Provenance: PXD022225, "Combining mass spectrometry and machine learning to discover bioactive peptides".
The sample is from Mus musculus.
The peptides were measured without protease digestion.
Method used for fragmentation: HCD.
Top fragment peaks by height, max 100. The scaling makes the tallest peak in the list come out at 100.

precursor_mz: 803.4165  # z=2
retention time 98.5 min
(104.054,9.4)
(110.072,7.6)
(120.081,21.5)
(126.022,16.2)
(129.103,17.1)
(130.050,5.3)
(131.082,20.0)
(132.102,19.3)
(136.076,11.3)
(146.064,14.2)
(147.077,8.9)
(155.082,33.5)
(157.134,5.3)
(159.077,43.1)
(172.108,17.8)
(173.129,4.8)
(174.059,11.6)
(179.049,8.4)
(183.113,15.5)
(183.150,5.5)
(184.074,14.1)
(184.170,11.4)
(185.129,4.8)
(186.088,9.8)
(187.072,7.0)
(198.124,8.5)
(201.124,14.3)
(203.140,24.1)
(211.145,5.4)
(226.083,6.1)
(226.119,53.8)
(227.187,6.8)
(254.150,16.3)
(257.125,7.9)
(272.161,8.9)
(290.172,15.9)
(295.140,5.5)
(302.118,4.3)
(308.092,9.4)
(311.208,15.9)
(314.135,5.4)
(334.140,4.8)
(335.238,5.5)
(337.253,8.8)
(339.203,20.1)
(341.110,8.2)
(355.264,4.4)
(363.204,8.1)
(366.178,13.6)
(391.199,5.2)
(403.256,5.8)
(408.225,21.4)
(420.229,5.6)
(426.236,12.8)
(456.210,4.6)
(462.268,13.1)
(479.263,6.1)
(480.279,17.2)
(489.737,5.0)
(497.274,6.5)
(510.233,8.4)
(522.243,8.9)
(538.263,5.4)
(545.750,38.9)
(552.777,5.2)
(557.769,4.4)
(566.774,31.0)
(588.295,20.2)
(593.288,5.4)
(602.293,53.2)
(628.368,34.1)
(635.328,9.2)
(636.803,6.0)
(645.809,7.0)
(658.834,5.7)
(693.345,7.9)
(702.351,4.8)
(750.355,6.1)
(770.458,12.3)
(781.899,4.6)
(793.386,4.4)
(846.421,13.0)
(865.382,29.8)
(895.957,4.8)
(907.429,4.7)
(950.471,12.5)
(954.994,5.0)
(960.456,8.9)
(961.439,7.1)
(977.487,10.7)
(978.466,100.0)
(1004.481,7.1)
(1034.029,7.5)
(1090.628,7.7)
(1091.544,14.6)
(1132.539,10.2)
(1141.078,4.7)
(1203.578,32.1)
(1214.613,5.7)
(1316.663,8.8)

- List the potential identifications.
  * ANAAGHLDDLPGALSAL (confidence 0.99)

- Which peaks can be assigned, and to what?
  132.102 y1
203.140 y2
290.172 y3
403.256 y4
628.368 y7
186.088 b2
257.125 b3
522.243 b6
635.328 b7
750.355 b8
865.382 b9
978.466 b10
489.737 b10 2+
538.263 b11 2+
1132.539 b12
566.774 b12 2+
1203.578 b13
602.293 b13 2+
1316.663 b14
658.834 b14 2+
702.351 b15 2+
185.129 y2-H2O
272.161 y3-H2O
960.456 b10-H2O
961.439 b10-NH3
557.769 b12-H2O 2+
593.288 b13-H2O 2+
693.345 b15-H2O 2+
950.471 a10
226.119 int(PGA)
339.203 int(LPGA)
366.178 int(HLD)
426.236 int(PGALS)
497.274 int(PGALSA)
110.072 imm(H)

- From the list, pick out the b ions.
  b2, b3, b6, b7, b8, b9, b10, b11, b12, b13, b14 and b15.

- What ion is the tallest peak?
  The m/z 978.466 peak is b10, meaning the first 10 residues (ANAAGHLDDL), charge 1+.